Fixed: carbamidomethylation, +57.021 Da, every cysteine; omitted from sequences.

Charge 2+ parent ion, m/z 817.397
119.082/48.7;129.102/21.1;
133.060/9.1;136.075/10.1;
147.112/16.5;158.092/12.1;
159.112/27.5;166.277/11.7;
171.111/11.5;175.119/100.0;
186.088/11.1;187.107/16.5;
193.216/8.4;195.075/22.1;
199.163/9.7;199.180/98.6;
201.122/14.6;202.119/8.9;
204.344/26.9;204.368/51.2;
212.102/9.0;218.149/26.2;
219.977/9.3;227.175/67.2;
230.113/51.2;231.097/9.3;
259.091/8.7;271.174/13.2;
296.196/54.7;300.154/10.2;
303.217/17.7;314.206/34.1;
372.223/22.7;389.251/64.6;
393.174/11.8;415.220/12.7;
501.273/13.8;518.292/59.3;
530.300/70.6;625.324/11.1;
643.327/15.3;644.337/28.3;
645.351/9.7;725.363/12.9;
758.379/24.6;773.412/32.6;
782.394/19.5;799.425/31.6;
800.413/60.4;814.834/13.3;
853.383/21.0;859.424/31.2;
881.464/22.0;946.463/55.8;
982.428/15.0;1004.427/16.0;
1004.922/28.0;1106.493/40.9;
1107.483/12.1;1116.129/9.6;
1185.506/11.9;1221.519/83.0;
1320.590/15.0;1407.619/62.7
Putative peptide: ILSVDCSTNNPSQAK, 99%
PTMs: only the fixed ones | Theoretical neutral mass: 1632.7777 Da | Cleavages seen: 11 of 14 | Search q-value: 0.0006 | Protein match: Clusterin (CLU, P10909) | Position in protein: 308-322 | Measured neutral mass: 1632.779 Da | Cleavage: one end was not made by the enzyme
Ions assigned: 129.10 = y1-H2O; 147.11 = y1; 159.11 = int. SV-CO; 187.11 = int. SV; 199.18 = a2; 201.12 = y2-NH3; 212.10 = int. NP; 218.15 = y2; 227.18 = b2; 296.20 = b3-H2O; 314.21 = b3; 415.22 = int. LSVD; 530.30 = y5; 644.34 = y6; 758.38 = y7; 859.42 = y8; 946.46 = y9; 1106.49 = y10; 1221.52 = y11; 1320.59 = y12; 1407.62 = y13

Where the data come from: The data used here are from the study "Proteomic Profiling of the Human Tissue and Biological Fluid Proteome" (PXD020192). The sample is from Homo sapiens. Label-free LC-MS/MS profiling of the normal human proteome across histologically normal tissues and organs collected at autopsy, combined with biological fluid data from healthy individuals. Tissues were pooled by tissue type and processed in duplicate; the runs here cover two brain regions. Sample conditions: material: medulla oblongata; clinical group: normal. The protease here was trypsin. Mass spectrometer Q Exactive HF, fragmentation HCD.